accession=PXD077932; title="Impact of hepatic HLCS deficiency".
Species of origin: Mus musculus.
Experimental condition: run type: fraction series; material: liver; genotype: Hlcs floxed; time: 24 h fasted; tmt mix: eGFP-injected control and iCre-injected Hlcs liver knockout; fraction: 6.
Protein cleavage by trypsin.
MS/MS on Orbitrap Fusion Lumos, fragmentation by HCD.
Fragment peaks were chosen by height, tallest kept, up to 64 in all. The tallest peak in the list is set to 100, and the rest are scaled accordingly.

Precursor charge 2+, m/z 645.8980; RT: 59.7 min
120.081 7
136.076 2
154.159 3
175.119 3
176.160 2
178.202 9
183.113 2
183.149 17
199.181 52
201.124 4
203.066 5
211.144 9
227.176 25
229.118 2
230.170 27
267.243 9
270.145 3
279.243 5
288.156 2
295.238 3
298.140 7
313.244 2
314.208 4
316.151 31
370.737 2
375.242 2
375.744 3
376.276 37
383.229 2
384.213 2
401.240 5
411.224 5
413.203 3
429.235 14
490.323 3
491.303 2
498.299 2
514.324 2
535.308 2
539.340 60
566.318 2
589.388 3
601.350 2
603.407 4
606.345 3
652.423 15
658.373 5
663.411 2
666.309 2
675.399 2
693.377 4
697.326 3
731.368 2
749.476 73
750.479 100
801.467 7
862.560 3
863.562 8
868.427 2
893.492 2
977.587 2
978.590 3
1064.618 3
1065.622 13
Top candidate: LISDLPIYK(+229.16) (80%) / LISDLPLYK(+229.16) (20%)
What each peak is under the best match: {"Imm-Y": 136.08, "internal IS-H2O": 183.11, "internal LP-CO": 183.15, "a2": 199.18, "internal IS": 201.12, "internal SD": 203.07, "internal LP": 211.14, "b2": 227.18, "internal DL": 229.12, "tag ion": 230.17, "internal ISD-H2O": 298.14, "b3": 314.21, "internal ISD": 316.15, "y4^2+": 375.24, "y1": 376.28, "a4": 401.24, "b4-H2O": 411.22, "internal SDLP": 413.20, "b4": 429.24, "y2": 539.34, "y3": 652.42, "y4": 749.48, "y5": 862.56, "y6": 977.59, "y7": 1064.62}